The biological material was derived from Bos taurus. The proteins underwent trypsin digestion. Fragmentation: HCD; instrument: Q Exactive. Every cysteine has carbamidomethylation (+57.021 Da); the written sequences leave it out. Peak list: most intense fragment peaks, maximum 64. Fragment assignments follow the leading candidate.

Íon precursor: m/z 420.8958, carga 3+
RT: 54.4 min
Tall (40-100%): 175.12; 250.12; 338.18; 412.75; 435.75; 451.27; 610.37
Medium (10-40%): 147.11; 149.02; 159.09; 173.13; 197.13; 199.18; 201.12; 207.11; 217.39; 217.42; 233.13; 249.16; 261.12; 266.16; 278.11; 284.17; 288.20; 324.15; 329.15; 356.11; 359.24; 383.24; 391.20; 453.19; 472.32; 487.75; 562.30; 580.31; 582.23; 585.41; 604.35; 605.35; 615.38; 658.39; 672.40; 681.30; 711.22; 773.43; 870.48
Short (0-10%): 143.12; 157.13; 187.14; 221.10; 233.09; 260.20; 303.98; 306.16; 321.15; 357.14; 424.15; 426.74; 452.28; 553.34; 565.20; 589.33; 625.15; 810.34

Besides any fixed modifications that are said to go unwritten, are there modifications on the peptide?
No, nothing to report.

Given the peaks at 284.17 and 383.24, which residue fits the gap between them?
The gap equals 99.07 and corresponds to valine (V), which has a residue mass of 99.07.

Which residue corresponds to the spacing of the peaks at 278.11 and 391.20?
For a gap of 113.09, the match is leucine or isoleucine (L/I), with residue mass 113.08.

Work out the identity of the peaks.
435.75 = y8++, 610.37 = y6, 250.12 = a2, 773.43 = y7, 147.11 = y1, 284.17 = y2, 278.11 = b2, 266.16 = y2-H2O, 870.48 = y8, 391.20 = b3, 383.24 = y3

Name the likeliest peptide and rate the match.
NYIPYGGLVHK
Est. probability: 99%
Probably mixed in: WHEEVEIYR (3+), giving 175.12 = y1, 324.15 = b2, 338.18 = y2, 451.27 = y3, 453.19 = b3, 580.31 = y4, 582.23 = b4, 681.30 = b5, 810.34 = b6